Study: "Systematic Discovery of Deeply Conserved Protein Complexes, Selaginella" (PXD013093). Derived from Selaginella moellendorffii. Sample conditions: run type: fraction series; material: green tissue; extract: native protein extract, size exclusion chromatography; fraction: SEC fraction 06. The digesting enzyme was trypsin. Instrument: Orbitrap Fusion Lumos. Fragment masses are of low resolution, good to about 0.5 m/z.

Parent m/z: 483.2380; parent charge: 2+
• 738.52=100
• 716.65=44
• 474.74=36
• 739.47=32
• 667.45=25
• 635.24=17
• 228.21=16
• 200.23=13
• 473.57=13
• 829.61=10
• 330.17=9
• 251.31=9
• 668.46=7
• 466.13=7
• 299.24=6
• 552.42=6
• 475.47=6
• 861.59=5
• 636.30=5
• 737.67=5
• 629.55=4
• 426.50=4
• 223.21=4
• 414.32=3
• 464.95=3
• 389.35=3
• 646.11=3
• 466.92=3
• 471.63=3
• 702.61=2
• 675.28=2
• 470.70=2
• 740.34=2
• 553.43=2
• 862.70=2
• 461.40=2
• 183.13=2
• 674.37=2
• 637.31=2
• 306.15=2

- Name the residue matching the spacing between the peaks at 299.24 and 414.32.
  The gap comes to 115.08. The residue that fits is aspartate (D), residue mass 115.03.

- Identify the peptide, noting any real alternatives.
  NLADYNQK 99%

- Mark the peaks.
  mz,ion
200.23,a2
228.21,b2
299.24,b3
389.35,y3
414.32,b4
426.50,y7++
552.42,y4
553.43,y4 isotope
667.45,y5
668.46,y5 isotope
674.37,b6-NH3
738.52,y6
739.47,y6 isotope

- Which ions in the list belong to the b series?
  b2, b3 and b4.

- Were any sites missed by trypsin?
  There are none.